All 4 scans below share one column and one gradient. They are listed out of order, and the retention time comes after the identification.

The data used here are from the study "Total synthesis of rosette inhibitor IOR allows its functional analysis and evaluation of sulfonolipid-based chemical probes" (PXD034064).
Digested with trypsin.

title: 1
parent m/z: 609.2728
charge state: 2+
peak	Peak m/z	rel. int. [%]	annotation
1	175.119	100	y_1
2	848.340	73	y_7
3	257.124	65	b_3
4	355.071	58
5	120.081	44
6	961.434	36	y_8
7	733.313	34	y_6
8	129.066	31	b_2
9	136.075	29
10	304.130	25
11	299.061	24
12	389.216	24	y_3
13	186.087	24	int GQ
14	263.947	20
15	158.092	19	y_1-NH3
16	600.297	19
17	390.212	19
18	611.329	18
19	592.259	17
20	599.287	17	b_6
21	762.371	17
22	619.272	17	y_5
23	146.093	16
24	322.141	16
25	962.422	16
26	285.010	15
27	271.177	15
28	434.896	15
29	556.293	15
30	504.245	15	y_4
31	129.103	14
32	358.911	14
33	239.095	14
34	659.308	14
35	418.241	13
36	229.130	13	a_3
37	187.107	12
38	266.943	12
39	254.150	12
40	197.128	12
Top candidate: AGQLN[+0.9840]NDDVDR
Probability correct: 0.95
Recorded at 25.1 min

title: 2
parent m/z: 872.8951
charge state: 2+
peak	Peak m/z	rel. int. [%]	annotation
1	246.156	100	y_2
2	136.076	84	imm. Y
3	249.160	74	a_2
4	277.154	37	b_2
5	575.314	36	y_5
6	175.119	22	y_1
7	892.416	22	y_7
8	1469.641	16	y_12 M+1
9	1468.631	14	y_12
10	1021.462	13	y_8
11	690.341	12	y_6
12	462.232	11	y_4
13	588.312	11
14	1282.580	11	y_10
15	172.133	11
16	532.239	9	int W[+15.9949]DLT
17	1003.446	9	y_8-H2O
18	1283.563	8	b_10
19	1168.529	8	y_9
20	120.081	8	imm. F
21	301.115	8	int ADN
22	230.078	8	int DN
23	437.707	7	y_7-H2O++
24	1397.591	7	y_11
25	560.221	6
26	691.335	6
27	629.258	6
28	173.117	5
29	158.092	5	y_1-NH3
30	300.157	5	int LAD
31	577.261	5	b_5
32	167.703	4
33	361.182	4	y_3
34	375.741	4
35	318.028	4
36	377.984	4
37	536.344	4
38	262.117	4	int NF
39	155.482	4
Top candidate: YLADNFEW[+15.9949]DLTDAR
Probability correct: 0.90
Recorded at 65.3 min

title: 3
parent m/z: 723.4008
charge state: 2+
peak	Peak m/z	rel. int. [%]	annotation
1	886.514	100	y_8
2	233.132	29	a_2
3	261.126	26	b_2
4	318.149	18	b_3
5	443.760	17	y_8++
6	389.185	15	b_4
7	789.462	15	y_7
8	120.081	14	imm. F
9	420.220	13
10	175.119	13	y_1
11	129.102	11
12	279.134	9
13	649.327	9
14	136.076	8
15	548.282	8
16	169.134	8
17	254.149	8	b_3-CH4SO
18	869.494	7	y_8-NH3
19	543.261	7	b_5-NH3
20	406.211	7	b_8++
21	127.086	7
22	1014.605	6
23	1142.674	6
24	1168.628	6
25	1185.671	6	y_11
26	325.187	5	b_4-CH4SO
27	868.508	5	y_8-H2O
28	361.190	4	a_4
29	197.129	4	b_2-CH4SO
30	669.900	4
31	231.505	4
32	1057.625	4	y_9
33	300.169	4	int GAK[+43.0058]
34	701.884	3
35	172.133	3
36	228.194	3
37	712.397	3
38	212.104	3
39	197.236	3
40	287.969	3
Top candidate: M[+15.9949]LGAK[+43.0058]PPGTFLVR
Probability correct: 0.90
Recorded at 63.1 min

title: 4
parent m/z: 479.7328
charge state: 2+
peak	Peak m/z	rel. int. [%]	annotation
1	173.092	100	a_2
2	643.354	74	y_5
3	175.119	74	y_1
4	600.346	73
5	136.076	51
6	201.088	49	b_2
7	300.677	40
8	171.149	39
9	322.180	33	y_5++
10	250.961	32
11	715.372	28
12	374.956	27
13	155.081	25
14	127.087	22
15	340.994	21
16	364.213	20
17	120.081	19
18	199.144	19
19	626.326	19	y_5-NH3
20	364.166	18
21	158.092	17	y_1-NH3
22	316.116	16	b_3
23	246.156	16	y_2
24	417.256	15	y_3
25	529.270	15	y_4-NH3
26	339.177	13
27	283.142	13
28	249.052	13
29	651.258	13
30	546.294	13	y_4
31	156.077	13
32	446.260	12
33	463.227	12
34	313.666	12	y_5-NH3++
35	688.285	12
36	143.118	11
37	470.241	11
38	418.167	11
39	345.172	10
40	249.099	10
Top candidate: AEDPEK[+43.0058]AR
Probability correct: 0.90
Recorded at 16.8 min